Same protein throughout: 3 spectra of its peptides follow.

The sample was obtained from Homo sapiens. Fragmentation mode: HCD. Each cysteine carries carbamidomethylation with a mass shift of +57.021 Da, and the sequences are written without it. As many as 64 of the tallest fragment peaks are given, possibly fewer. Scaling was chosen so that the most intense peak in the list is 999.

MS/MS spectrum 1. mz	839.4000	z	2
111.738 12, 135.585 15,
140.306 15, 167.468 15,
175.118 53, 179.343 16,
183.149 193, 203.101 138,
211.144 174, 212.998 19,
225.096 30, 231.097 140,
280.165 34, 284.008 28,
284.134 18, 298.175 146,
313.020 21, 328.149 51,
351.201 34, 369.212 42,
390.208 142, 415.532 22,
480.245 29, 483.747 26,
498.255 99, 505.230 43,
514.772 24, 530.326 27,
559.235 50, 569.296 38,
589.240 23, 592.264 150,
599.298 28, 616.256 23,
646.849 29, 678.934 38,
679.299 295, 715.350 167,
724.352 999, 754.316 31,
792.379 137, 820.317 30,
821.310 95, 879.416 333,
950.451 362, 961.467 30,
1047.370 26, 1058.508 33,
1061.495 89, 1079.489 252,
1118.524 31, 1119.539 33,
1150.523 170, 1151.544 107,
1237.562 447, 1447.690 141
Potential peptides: {"TEPLSAEASLSSDSQR": "high, 99%"}
Explained peaks:
175.118 y1
390.208 y3
505.230 y4
592.264 y5
679.299 y6
792.379 y7
879.416 y8
950.451 y9
1079.489 y10
1150.523 y11
1237.562 y12
1447.690 y14
724.352 y14++
231.097 b2
328.149 b3
599.298 b6
1061.495 y10-H2O
715.350 y14-H2O++
203.101 a2
183.149 internal PL-CO
211.144 internal PL
280.165 internal PLS-H2O
298.175 internal PLS
369.212 internal PLSA
498.255 internal PLSAE

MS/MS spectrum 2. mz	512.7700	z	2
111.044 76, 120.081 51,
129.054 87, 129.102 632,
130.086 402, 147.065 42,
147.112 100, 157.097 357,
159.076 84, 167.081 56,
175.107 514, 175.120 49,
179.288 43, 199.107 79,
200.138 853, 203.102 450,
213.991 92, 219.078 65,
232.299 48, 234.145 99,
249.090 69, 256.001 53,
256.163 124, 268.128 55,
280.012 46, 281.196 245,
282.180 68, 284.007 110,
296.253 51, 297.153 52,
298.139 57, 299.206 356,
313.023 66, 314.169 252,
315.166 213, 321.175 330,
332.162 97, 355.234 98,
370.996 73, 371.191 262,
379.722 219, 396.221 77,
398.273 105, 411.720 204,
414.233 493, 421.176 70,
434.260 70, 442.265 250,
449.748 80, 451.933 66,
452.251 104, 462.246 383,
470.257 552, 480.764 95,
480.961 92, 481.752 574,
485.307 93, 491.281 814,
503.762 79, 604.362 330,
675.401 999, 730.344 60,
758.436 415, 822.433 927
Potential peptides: {"TTM[+15.9949]ALGLSSK": "high, 99%"}
Explained peaks:
147.112 y1
234.145 y2
321.175 y3
434.260 y4
491.281 y5
604.362 y6
675.401 y7
822.433 y8
411.720 y8++
462.246 y9++
203.102 b2
421.176 b4
129.102 y1-H2O
130.086 y1-NH3
758.436 y8-CH4SO
379.722 y8-CH4SO++
470.257 b5-CH4SO
175.107 a2
503.762 p-H2O++
219.078 internal M[+15.9949]A
249.090 internal TM[+15.9949]
332.162 internal M[+15.9949]AL
355.234 internal ALGL

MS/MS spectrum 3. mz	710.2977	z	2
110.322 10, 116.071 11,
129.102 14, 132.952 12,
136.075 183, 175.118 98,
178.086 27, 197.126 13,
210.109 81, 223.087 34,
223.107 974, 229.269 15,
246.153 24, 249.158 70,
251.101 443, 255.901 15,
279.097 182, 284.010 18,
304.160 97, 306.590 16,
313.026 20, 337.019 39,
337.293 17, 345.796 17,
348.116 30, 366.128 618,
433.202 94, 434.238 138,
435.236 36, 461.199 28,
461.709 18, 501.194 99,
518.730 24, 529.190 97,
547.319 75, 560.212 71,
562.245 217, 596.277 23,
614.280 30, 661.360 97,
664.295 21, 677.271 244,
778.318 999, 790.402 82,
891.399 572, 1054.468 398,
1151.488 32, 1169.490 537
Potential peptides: {"SYDYLTDEEER": "high, 99%"}
Explained peaks:
175.118 y1
304.160 y2
433.202 y3
562.245 y4
677.271 y5
778.318 y6
891.399 y7
1054.468 y8
1169.490 y9
251.101 b2
366.128 b3
529.190 b4
518.730 y8-H2O++
1151.488 y9-H2O
348.116 b3-H2O
223.107 a2
501.194 a4
279.097 internal YD
136.075 immonium Y

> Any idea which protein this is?
RUN domain-containing protein 3A (RUNDC3A, Q59EK9).

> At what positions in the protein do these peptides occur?
TTMALGLSSK (8-17), SYDYLTDEEER (210-220), TEPLSAEASLSSDSQR (370-385).

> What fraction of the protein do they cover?
37 of 446 residues (8%).